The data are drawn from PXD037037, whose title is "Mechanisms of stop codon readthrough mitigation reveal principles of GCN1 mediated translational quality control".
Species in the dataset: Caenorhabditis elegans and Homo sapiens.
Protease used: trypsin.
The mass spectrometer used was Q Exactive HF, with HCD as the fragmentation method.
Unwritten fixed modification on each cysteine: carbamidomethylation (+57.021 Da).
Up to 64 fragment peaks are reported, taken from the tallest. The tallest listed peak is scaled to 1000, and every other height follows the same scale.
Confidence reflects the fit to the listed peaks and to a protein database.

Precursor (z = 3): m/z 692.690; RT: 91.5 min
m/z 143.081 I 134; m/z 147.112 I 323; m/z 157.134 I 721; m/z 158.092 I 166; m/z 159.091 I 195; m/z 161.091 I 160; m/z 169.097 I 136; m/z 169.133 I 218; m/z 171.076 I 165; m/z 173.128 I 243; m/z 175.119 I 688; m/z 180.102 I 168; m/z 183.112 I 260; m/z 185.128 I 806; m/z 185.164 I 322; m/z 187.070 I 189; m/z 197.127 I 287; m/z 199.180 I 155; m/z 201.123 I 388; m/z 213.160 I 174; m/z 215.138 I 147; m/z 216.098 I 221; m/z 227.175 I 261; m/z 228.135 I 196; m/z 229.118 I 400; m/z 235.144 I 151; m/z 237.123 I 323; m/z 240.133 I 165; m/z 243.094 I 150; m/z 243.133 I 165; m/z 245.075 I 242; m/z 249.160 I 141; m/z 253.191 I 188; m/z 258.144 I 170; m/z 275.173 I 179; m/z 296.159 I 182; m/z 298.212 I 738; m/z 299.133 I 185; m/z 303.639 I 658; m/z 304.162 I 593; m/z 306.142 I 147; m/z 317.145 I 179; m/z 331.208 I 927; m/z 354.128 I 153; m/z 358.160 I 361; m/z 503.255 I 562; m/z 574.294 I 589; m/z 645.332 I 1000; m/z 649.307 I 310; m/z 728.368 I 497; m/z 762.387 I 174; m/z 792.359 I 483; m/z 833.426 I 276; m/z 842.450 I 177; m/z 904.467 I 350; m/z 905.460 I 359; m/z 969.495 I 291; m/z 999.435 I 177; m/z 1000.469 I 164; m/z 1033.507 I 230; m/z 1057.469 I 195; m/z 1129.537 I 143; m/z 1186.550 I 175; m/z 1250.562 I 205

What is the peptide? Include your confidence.
ALLVTNTLGCGALM[Oxidation]AAGDGVR - very high

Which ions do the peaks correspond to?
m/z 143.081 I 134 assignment n/a; m/z 147.112 I 323 assignment n/a; m/z 157.134 I 721 assignment a(2)+; m/z 158.092 I 166 assignment y(1)-NH3+; m/z 159.091 I 195 assignment n/a; m/z 161.091 I 160 assignment n/a; m/z 169.097 I 136 assignment n/a; m/z 169.133 I 218 assignment n/a; m/z 171.076 I 165 assignment n/a; m/z 173.128 I 243 assignment n/a; m/z 175.119 I 688 assignment y(1)+; m/z 180.102 I 168 assignment n/a; m/z 183.112 I 260 assignment n/a; m/z 185.128 I 806 assignment b(2)+; m/z 185.164 I 322 assignment n/a; m/z 187.070 I 189 assignment n/a; m/z 197.127 I 287 assignment n/a; m/z 199.180 I 155 assignment n/a; m/z 201.123 I 388 assignment n/a; m/z 213.160 I 174 assignment n/a; m/z 215.138 I 147 assignment n/a; m/z 216.098 I 221 assignment n/a; m/z 227.175 I 261 assignment n/a; m/z 228.135 I 196 assignment n/a; m/z 229.118 I 400 assignment n/a; m/z 235.144 I 151 assignment n/a; m/z 237.123 I 323 assignment n/a; m/z 240.133 I 165 assignment n/a; m/z 243.094 I 150 assignment n/a; m/z 243.133 I 165 assignment n/a; m/z 245.075 I 242 assignment n/a; m/z 249.160 I 141 assignment n/a; m/z 253.191 I 188 assignment n/a; m/z 258.144 I 170 assignment n/a; m/z 275.173 I 179 assignment n/a; m/z 296.159 I 182 assignment n/a; m/z 298.212 I 738 assignment b(3)+; m/z 299.133 I 185 assignment TNT-H2O internal; m/z 303.639 I 658 assignment n/a; m/z 304.162 I 593 assignment n/a; m/z 306.142 I 147 assignment n/a; m/z 317.145 I 179 assignment TNT internal; m/z 331.208 I 927 assignment y(3)+; m/z 354.128 I 153 assignment n/a; m/z 358.160 I 361 assignment n/a; m/z 503.255 I 562 assignment y(5)+; m/z 574.294 I 589 assignment y(6)+; m/z 645.332 I 1000 assignment y(7)+; m/z 649.307 I 310 assignment n/a; m/z 728.368 I 497 assignment y(8)-CH4SO+; m/z 762.387 I 174 assignment n/a; m/z 792.359 I 483 assignment y(8)+; m/z 833.426 I 276 assignment n/a; m/z 842.450 I 177 assignment n/a; m/z 904.467 I 350 assignment n/a; m/z 905.460 I 359 assignment n/a; m/z 969.495 I 291 assignment n/a; m/z 999.435 I 177 assignment n/a; m/z 1000.469 I 164 assignment n/a; m/z 1033.507 I 230 assignment y(11)+; m/z 1057.469 I 195 assignment n/a; m/z 1129.537 I 143 assignment y(12)-CH4SO+; m/z 1186.550 I 175 assignment n/a; m/z 1250.562 I 205 assignment y(13)+

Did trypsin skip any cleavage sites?
None.

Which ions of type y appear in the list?
y1, y3, y5, y6, y7, y8, y11 and y13.

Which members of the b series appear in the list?
b2 and b3.

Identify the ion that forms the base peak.
Ion: y(7)+. m/z: 645.332. Corresponds to the last 7 residues (AAGDGVR), charge 1+.